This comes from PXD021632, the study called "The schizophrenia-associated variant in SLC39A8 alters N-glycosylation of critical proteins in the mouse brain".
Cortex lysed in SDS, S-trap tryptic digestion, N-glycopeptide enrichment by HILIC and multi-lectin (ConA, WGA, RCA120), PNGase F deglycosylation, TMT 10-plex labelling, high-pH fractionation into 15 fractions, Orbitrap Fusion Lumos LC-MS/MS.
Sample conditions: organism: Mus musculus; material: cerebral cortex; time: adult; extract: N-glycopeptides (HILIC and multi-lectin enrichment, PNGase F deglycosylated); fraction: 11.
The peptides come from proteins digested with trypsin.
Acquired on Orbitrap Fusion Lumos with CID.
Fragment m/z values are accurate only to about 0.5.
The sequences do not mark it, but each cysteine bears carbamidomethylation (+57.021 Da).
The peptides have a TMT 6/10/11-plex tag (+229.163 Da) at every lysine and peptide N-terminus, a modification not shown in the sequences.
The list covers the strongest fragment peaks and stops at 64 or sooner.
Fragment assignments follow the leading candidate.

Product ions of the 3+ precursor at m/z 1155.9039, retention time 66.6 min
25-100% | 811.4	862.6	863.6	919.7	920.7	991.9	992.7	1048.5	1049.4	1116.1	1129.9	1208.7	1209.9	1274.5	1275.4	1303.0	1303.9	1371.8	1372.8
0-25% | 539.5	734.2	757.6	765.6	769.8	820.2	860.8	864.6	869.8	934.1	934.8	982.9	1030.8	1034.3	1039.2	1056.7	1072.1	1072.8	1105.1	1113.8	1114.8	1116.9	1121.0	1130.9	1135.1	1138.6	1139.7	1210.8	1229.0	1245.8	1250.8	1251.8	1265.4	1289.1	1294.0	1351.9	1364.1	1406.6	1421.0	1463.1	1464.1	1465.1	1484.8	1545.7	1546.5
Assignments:
539.5: y2
734.2: b10++
757.6: b4
765.6: y4
769.8: b11++
820.2: b12++
862.6: y5
863.6: y5 isotope
869.8: b13++
919.7: y6
920.7: y6 isotope
934.1: b14++
991.9: b15++
1039.2: b16-H2O++
1048.5: b16++
1056.7: b6
1113.8: b7
1114.8: b7 isotope
1129.9: b17++
1208.7: y8
1209.9: b18++
1250.8: b8
1251.8: b8 isotope
1265.4: b19-H2O++
1274.5: b19++
1303.0: b20++
1351.9: b9
1371.8: y9
1372.8: y9 isotope
1484.8: y10
Leading candidate: WLVEWLGHTN(deam)ATVEDIYCEGPPEYK
Chance of being right: 90%
Mods: deamidation on N10
Molecular formula: C154[13C]8H235N33[15N]2O47S
Calculated monoisotopic mass: 3464.7004 Da
Error: -3.0 ppm
Cleavages seen: 18 of 24
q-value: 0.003
Residues whose order the peaks leave open: W1-E4, W5-L6, P22-E23, Y24-K25